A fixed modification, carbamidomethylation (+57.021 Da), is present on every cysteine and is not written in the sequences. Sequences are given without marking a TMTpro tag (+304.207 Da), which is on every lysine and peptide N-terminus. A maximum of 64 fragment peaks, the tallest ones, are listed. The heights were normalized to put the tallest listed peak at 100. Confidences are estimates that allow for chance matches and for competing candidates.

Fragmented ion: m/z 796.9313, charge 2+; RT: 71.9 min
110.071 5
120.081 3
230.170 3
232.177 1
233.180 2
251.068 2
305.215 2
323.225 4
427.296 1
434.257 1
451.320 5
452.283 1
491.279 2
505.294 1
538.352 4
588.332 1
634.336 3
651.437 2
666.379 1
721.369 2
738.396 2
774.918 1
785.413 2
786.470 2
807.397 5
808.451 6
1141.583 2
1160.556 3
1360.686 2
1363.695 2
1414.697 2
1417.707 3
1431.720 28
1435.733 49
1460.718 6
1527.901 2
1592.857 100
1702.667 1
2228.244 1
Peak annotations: {"Imm-F": 120.08, "whole tag": 305.22, "y1": 451.32, "b1": 452.28, "y4": 786.47, "b4": 807.40, "y7": 1141.58, "p": 1592.86}
Ranking:
* FAFDYATK, carrying a sodium ion in place of a proton (+21.982 Da) at an undetermined site (tentative, 40%)
Observed mass: 1591.848 Da

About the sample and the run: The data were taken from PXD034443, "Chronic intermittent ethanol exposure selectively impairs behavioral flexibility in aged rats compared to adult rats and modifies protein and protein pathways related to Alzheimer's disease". The sample was prepared from Rattus norvegicus. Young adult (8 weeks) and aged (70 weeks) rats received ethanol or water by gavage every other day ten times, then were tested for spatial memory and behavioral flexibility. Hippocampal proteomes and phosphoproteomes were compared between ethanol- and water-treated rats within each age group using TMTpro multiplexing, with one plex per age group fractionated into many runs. Proteins were subjected to digestion with trypsin. Source instrument: Q Exactive HF.